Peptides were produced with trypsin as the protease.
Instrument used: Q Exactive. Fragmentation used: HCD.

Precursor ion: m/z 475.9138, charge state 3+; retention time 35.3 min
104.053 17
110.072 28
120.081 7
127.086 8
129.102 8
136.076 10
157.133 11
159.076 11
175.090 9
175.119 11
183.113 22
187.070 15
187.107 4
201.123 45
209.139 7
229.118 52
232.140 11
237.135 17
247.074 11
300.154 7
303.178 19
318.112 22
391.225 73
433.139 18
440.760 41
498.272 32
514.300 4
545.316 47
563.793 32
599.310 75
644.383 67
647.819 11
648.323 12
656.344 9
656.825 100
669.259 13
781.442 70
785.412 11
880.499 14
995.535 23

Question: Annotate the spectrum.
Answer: immonium M 104.05, immonium H 110.07, int. DA-CO 159.08, y1 175.12, int. DA 187.07, a2 201.12, int. VH-CO 209.14, b2 229.12, y2 232.14, int. VH 237.14, int. MD 247.07, b3 300.15, y3 303.18, int. DAM 318.11, y6++ 391.23, int. DAMD 433.14, y7++ 440.76, y8++ 498.27, y4 545.32, y9++ 563.79, y10++ 599.31, y5 644.38, y11-H2O++ 647.82, y11-H2O++ isotope 648.32, y11++ 656.83, y6 781.44, y8 995.54

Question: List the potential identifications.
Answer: IDAMDVHVK[+114.0429]AGR
P(correct): 0.99
Other possibilities: none

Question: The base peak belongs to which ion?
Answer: The peak at m/z 656.825 comes from y11++, that is, the last 11 residues (DAMDVHVKAGR), charge 2+.